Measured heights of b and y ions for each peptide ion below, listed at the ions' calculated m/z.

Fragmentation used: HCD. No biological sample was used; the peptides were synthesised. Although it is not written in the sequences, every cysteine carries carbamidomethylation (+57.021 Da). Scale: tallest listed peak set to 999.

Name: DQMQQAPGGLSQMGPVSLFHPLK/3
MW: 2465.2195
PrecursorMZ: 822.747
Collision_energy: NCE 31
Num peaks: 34
147.113 110 y1
244.093 999 b2
260.197 50 y2
357.250 539 y3
375.133 190 b3
421.250 10 y7++
494.309 130 y4
503.192 90 b4
519.311 50 y9++
547.821 50 y10++
613.342 20 y11++
631.250 80 b5
641.377 90 y5
702.288 180 b6
720.887 30 y13++
754.461 70 y6
805.940 20 y15++
834.451 30 y16++
841.493 210 y7
882.977 689 y17++
913.383 30 b9
918.495 190 y18++
940.561 40 y8
1026.467 10 b10
1037.614 230 y9
1046.554 20 y20++
1094.636 430 y10
1112.074 20 y21++
1225.676 190 y11
1353.735 50 y12
1440.767 110 y13
1610.872 20 y15
1667.894 20 y16
1764.947 50 y17

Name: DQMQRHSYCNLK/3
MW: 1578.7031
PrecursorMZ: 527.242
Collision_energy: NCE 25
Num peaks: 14
147.113 310 y1
244.093 330 b2
392.687 40 y6++
398.680 300 b6++
442.196 140 b7++
461.216 40 y7++
534.270 50 y4
539.267 160 y8++
603.296 300 y9++
660.764 340 b10++
668.816 999 y10++
697.334 140 y5
717.306 470 b11++
784.366 180 y6

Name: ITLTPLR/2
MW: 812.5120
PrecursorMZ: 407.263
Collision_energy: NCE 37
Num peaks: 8
175.119 999 y1
215.139 619 b2
288.203 87 y2
385.256 858 y3
486.303 543 y4
599.388 890 y5
639.408 11 b6
700.435 760 y6

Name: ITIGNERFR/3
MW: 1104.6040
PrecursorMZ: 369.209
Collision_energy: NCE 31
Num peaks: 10
175.119 60 y1
215.139 70 b2
239.648 50 y3++
322.187 30 y2
361.191 10 y5++
389.701 200 y6++
446.243 639 y7++
478.288 20 y3
496.767 999 y8++
778.395 40 y6

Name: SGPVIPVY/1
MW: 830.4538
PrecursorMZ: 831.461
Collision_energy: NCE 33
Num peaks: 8
182.081 20 y1
242.114 210 b3
281.150 100 y2
341.182 999 b4
378.202 609 y3
454.266 280 b5
491.286 80 y4
650.387 30 b7

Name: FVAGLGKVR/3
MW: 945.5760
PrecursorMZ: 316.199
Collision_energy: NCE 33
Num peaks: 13
175.119 150 y1
230.156 80 y4++
247.144 30 b2
274.187 110 y2
286.698 140 y5++
315.208 270 y6++
350.727 200 y7++
400.261 10 y8++
402.282 100 y3
459.304 999 y4
572.388 150 y5
629.409 420 y6
700.446 210 y7